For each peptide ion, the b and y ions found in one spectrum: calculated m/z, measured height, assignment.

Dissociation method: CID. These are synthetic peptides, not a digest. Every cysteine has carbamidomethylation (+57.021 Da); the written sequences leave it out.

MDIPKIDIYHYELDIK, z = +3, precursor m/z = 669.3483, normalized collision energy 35
247.075 3 "b2"
260.197 16 "y2"
360.159 3 "b3"
459.240 2 "y7(2+)"
597.314 8 "y9(2+)"
613.816 2 "b10(2+)"
617.350 2 "y5"
695.347 4 "b11(2+)"
711.369 1 "y11(2+)"
759.869 4 "b12(2+)"
775.417 1 "y12(2+)"
780.414 5 "y6"
813.417 5 "b7"
816.411 2 "b13(2+)"
823.943 30 "y13(2+)"
873.924 100 "b14(2+)"
880.485 3 "y14(2+)"
917.473 2 "y7"
926.502 1 "b8"
930.466 3 "b15(2+)"
937.999 5 "y15(2+)"
1089.565 2 "b9"
1389.687 1 "b11"

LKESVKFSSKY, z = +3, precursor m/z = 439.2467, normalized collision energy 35
182.081 14 "y1"
199.108 1 "y3(2+)"
242.186 14 "b2"
310.176 3 "y2"
316.158 16 "y5(2+)"
343.216 5 "b6(2+)"
371.229 9 "b3"
380.205 7 "y6(2+)"
397.208 7 "y3"
416.750 12 "b7(2+)"
429.740 2 "y7(2+)"
458.261 2 "b4"
460.266 2 "b8(2+)"
473.256 22 "y8(2+)"
484.240 21 "y4"
503.782 4 "b9(2+)"
537.777 100 "y9(2+)"
557.329 15 "b5"
567.830 27 "b10(2+)"
601.824 34 "y10(2+)"
631.309 32 "y5"
685.424 9 "b6"
759.404 4 "y6"
832.493 1 "b7"
1006.557 2 "b9"
1074.547 1 "y9"

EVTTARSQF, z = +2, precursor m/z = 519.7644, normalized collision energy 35
166.086 41 "y1"
229.118 26 "b2"
294.145 10 "y2"
330.166 7 "b3"
355.185 12 "y6(2+)"
373.196 4 "b7(2+)"
381.177 29 "y3"
405.709 74 "y7(2+)"
431.214 3 "b4"
437.225 35 "b8(2+)"
455.243 2 "y8(2+)"
502.251 88 "b5"
537.278 87 "y4"
608.315 69 "y5"
658.352 16 "b6"
709.363 55 "y6"
745.384 5 "b7"
810.410 100 "y7"
873.442 21 "b8"

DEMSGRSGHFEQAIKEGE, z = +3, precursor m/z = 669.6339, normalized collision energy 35
245.077 42 "b2"
334.124 4 "y3"
376.117 4 "b3"
382.156 4 "b7(2+)"
387.703 4 "y7(2+)"
410.666 8 "b8(2+)"
452.225 8 "y8(2+)"
462.219 46 "y4"
463.149 17 "b4"
479.196 54 "b9(2+)"
520.171 17 "b5"
525.759 17 "y9(2+)"
552.730 58 "b10(2+)"
575.304 38 "y5"
594.288 42 "y10(2+)"
617.251 71 "b11(2+)"
622.799 29 "y11(2+)"
646.341 67 "y6"
676.272 8 "b6"
681.281 38 "b12(2+)"
716.799 100 "b13(2+)"
744.365 8 "y13(2+)"
763.304 12 "b7"
772.876 25 "y14(2+)"
773.341 79 "b14(2+)"
774.399 38 "y7"
816.392 88 "y15(2+)"
820.325 12 "b8"
837.389 21 "b15(2+)"
881.912 75 "y16(2+)"
901.910 12 "b16(2+)"
903.442 42 "y8"
930.421 25 "b17(2+)"
946.434 12 "y17(2+)"
957.384 42 "b9"
1050.510 17 "y9"
1104.453 12 "b10"
1233.495 4 "b11"

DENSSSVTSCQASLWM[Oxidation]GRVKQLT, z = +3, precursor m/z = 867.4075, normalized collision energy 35
359.120 4 "b3"
401.251 3 "y7(2+)"
446.152 7 "b4"
474.768 4 "y8(2+)"
489.303 2 "y4"
533.184 3 "b5"
567.808 4 "y9(2+)"
588.372 2 "y5"
620.216 2 "b6"
624.350 2 "y10(2+)"
667.866 8 "y11(2+)"
703.385 9 "y12(2+)"
719.284 6 "b7"
744.473 34 "y6"
767.414 10 "y13(2+)"
801.494 9 "y7"
820.332 7 "b8"
847.429 10 "y14(2+)"
890.945 27 "y15(2+)"
907.364 3 "b9"
941.469 100 "y16(2+)"
948.530 4 "y8"
991.003 40 "y17(2+)"
1006.925 3 "b18(2+)"
1034.519 56 "y18(2+)"
1056.460 6 "b19(2+)"
1067.395 1 "b10"
1078.035 48 "y19(2+)"
1120.507 7 "b20(2+)"
1121.551 29 "y20(2+)"
1134.609 3 "y9"
1178.573 32 "y21(2+)"
1184.536 9 "b21(2+)"
1241.078 5 "b22(2+)"
1243.094 3 "y22(2+)"
1247.693 2 "y10"
1334.725 1 "y11"

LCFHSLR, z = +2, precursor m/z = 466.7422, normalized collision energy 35
175.119 7 "y1"
256.651 17 "y4(2+)"
274.122 28 "b2"
288.203 9 "y2"
330.185 17 "y5(2+)"
375.235 23 "y3"
410.200 54 "y6(2+)"
421.190 13 "b3"
512.294 32 "y4"
558.249 7 "b4"
645.281 3 "b5"
659.362 100 "y5"
758.365 4 "b6"
819.393 7 "y6"

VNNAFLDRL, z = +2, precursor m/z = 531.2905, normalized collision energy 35
214.119 23 "b2"
288.203 12 "y2"
328.162 20 "b3"
399.199 37 "b4"
403.230 29 "y3"
424.735 5 "y7(2+)"
465.743 33 "b8(2+)"
481.756 12 "y8(2+)"
516.314 50 "y4"
546.267 10 "b5"
659.351 7 "b6"
663.382 100 "y5"
734.420 26 "y6"
774.378 5 "b7"
848.462 46 "y7"
930.479 6 "b8"
962.505 4 "y8"

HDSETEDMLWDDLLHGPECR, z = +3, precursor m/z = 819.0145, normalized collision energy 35
235.088 1 "b4(2+)"
253.093 6 "b2"
309.637 5 "y5(2+)"
335.150 6 "y2"
340.125 2 "b3"
378.166 6 "y6(2+)"
407.646 1 "b7(2+)"
434.708 2 "y7(2+)"
464.192 6 "y3"
469.168 5 "b4"
473.166 5 "b8(2+)"
491.250 3 "y8(2+)"
529.708 3 "b9(2+)"
548.764 16 "y9(2+)"
561.245 14 "y4"
570.215 6 "b5"
606.277 5 "y10(2+)"
618.266 41 "y5"
622.748 6 "b10(2+)"
680.262 4 "b11(2+)"
699.258 14 "b6"
737.775 9 "b12(2+)"
755.325 100 "y6"
794.317 10 "b13(2+)"
868.409 13 "y7"
878.893 9 "y14(2+)"
919.388 14 "b15(2+)"
943.414 11 "y15(2+)"
945.325 5 "b8"
947.899 11 "b16(2+)"
981.493 7 "y8"
993.938 5 "y16(2+)"
996.426 4 "b17(2+)"
1058.410 24 "b9"
1060.947 10 "b18(2+)"
1096.520 12 "y9"
1101.975 48 "y18(2+)"
1140.962 7 "b19(2+)"
1159.489 35 "y19(2+)"
1211.547 5 "y10"
1244.489 3 "b10"
1359.516 6 "b11"
1397.627 5 "y11"
1474.543 5 "b12"
1587.627 2 "b13"
1700.711 7 "b14"

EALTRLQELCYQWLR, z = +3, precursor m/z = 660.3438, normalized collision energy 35
286.164 1 "b5(2+)"
288.203 17 "y2"
301.674 6 "y4(2+)"
342.706 3 "b6(2+)"
383.206 18 "y5(2+)"
406.735 2 "b7(2+)"
415.219 1 "b4"
463.221 36 "y6(2+)"
471.256 6 "b8(2+)"
474.282 62 "y3"
519.763 30 "y7(2+)"
527.798 22 "b9(2+)"
571.320 6 "b5"
584.284 15 "y8(2+)"
602.341 44 "y4"
607.814 23 "b10(2+)"
648.314 37 "y9(2+)"
684.404 6 "b6"
689.345 8 "b11(2+)"
704.856 5 "y10(2+)"
753.375 15 "b12(2+)"
765.404 84 "y5"
782.906 9 "y11(2+)"
812.462 6 "b7"
833.430 30 "y12(2+)"
846.414 14 "b13(2+)"
889.972 37 "y13(2+)"
902.956 19 "b14(2+)"
925.435 100 "y6"
941.505 6 "b8"
1038.519 18 "y7"
1054.589 3 "b9"
1167.562 12 "y8"
1214.620 1 "b10"

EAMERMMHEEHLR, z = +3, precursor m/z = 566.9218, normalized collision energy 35
175.119 12 "y1"
201.087 9 "b2"
213.135 4 "y3(2+)"
277.656 3 "y4(2+)"
288.203 9 "y2"
332.127 1 "b3"
342.177 5 "y5(2+)"
374.659 7 "b6(2+)"
410.707 52 "y6(2+)"
425.262 29 "y3"
440.180 5 "b7(2+)"
461.170 7 "b4"
476.227 13 "y7(2+)"
508.709 43 "b8(2+)"
541.747 24 "y8(2+)"
554.305 64 "y4"
573.230 5 "b9(2+)"
617.271 5 "b5"
619.798 23 "y9(2+)"
637.752 13 "b10(2+)"
683.347 99 "y5"
684.319 65 "y10(2+)"
706.281 15 "b11(2+)"
748.312 13 "b6"
749.839 100 "y11(2+)"
762.823 15 "b12(2+)"
785.358 25 "y12(2+)"
820.406 27 "y6"
879.352 20 "b7"
951.447 3 "y7"
1016.411 4 "b8"

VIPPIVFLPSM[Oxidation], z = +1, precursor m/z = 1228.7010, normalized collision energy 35
407.265 5 "b4"
463.222 3 "y4"
610.291 2 "y5"
619.418 2 "b6"
709.359 1 "y6"
766.486 29 "b7"
879.570 91 "b8"
976.623 2 "b9"
1016.549 100 "y9"
1063.655 3 "b10"

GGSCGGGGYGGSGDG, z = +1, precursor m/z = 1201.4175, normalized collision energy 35
449.163 4 "y6"
533.177 2 "b7"
612.226 9 "y7"
669.247 11 "y8"
726.269 15 "y9"
753.262 17 "b9"
783.290 10 "y10"
810.284 7 "b10"
840.312 30 "y11"
867.305 4 "b11"
954.337 19 "b12"
1000.343 18 "y12"
1011.358 7 "b13"
1087.375 15 "y13"
1126.385 100 "b14"
1144.396 7 "y14"